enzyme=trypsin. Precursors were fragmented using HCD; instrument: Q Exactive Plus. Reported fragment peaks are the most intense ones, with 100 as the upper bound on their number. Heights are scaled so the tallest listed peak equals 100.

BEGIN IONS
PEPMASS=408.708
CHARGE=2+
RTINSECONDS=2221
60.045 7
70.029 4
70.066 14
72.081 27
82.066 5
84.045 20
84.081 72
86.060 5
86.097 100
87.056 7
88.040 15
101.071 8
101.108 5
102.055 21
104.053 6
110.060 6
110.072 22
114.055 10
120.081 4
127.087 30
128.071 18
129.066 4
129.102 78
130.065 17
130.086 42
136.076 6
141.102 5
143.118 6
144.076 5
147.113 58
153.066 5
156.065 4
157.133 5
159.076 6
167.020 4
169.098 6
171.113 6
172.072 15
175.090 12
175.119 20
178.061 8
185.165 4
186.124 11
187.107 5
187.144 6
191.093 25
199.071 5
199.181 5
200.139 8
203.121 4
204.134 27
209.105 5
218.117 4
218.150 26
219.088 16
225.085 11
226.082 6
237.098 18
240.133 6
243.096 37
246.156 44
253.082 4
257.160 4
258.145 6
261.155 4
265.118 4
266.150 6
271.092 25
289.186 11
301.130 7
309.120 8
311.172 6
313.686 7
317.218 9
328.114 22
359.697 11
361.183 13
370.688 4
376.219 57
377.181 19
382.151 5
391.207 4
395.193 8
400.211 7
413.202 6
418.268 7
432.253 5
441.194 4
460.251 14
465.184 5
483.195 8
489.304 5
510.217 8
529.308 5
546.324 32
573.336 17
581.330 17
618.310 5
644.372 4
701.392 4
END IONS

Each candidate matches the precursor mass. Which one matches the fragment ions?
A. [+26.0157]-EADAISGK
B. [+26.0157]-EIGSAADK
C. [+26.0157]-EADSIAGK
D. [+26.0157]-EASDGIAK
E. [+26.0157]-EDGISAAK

Option E. Matching b and y ions: 3 for A, 3 for B, 3 for C, 3 for D and 10 for E.

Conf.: high
What each peak is:
60.05	S immonium
84.05	E-H2O immonium
84.08	K-NH3 immonium
86.10	L/I immonium
88.04	D immonium
101.11	K immonium
102.06	E immonium
128.07	a1
129.10	y1-H2O
130.09	y1-NH3
147.11	y1
156.07	b1
200.14	y2-H2O
218.15	y2
240.13	int(GIS-H2O)
243.10	a2
253.08	b2-H2O
258.15	int(GIS)
271.09	b2
289.19	y3
328.11	b3
376.22	y4
413.20	a4
441.19	b4
489.30	y5
510.22	b5-H2O
546.32	y6